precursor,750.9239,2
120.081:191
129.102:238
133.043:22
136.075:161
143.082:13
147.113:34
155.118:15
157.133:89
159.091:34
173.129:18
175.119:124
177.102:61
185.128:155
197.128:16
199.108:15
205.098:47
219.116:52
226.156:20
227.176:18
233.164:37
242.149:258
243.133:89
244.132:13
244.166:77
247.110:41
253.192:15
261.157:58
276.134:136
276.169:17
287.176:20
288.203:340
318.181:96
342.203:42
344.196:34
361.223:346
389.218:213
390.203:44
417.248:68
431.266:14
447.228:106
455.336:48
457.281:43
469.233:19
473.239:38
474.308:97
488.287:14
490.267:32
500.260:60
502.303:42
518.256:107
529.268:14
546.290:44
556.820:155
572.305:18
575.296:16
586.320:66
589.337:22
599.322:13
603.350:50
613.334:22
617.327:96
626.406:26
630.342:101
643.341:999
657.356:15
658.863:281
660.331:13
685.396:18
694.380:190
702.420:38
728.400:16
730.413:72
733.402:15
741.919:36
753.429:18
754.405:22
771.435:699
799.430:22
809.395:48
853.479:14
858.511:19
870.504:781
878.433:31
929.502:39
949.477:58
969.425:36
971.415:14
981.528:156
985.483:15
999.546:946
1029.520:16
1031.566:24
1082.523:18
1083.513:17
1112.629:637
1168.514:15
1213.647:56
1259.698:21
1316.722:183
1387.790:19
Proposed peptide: LAGFLEVKPEELR
Estimated confidence: 99%
Other contenders: nothing close
Modifications: none
Elemental formula: C69H113N17O20
Precursor error: -1.0 ppm
Explained intensity: 77%
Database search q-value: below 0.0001
Precursor neutral mass: 1499.833 Da
Marked peaks: 643.34 [y5]; 999.55 [y8]; 870.50 [y7]; 771.44 [y6]; 1112.63 [y9]; 361.22 [a4]; 288.20 [y2]; 658.86 [y11 2+]; 242.15 [b3]; 389.22 [b4]; 120.08 [imm(F)]; 694.38 [y12 2+]; 1316.72 [y11]; 981.53 [y8-H2O]; 556.82 [y9 2+]; 185.13 [b2]; 276.13 [internal AGF]; 175.12 [y1]; 474.31 [a5]; 318.18 [internal GFL]; 157.13 [a2]; 243.13 [internal LE]; 730.41 [b7]; 417.25 [y3]; 177.10 [internal GF-CO]; 1213.65 [b11]; 205.10 [internal GF]; 390.20 [internal FLE]; 546.29 [y4]; 342.20 [internal LEV]; 502.30 [b5]; 702.42 [a7]; 741.92 [precursor-H2O 2+]; 613.33 [b6-H2O]; 754.41 [y6-NH3]; 1259.70 [y10]; 226.16 [internal KP]; 858.51 [b8]; 753.43 [y6-H2O]; 853.48 [y7-NH3]

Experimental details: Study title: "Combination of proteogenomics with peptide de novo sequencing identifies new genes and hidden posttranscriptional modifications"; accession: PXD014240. Sample organism: Sordaria macrospora. Recorded for this sample: strain: R19027 (wild type); genotype: wild type; genome: PRJNA391581; material: mycelium; time: 7 days; medium: BMM liquid medium; method: trypsin digestion, pH 8. The protein sample was treated with trypsin for digestion.